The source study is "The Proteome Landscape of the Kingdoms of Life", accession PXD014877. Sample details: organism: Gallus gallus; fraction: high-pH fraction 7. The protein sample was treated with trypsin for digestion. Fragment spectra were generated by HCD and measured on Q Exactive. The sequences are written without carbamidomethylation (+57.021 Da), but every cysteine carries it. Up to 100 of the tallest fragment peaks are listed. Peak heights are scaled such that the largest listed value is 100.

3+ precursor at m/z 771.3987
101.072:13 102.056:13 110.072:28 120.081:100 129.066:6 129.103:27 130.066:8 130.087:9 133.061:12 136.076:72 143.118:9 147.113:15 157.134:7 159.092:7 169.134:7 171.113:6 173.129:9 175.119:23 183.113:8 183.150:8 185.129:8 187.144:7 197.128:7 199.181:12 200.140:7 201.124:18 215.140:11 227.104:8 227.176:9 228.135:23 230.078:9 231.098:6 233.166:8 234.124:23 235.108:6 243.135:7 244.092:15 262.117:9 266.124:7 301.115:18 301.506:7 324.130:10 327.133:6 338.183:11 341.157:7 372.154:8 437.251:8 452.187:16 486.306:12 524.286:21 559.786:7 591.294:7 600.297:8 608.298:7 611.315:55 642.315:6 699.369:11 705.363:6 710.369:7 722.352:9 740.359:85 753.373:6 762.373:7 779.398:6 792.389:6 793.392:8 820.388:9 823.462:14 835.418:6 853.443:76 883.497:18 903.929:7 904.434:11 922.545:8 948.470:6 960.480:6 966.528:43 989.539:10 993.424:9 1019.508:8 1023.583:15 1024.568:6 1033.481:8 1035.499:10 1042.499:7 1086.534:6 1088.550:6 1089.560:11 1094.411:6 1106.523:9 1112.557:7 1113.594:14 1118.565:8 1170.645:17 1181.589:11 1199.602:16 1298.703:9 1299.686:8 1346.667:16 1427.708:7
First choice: KEGVGLDAINDSFLLESSVYR
Assignment confidence: 0.99
Molecular formula: C102H162N26O35 | Calculated monoisotopic mass: 2311.1696 Da | Precursor error: +2.0 ppm | Bond coverage: 12 of 20 | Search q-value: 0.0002 | From protein: Farnesyl pyrophosphate synthase (FDPS, P08836) | Residues: 135-155 | Organism: Gallus gallus | Neutral mass: 2311.174 Da | Residues whose order the peaks leave open: K1-D7, A8-I9, N10-D11
Peak labels:
y1+	175.119
y2+	338.183
y3+	437.251
y4+	524.286
y5+	611.315
y6+	740.359
y7+	853.443
y8+	966.528
y9+	1113.594
b7+	699.369
b9+	883.497
b11+	1112.557
b12+	1199.602
b12++	600.297
b13+	1346.667
y6-H2O+	722.352
y19-NH3++	1019.508
b8-NH3+	753.373
b12-H2O+	1181.589
b12-H2O++	591.294
internal GL-CO	143.118
internal AI-CO	157.134
internal GL	171.113
internal AI	185.129
internal LL-CO	199.181
internal IN-CO	200.140
internal LE-CO	215.140
internal LL	227.176
internal IN	228.135
internal ND	230.078
internal SF	235.108
internal LE	243.135
E immonium	102.056
F immonium	120.081
Y immonium	136.076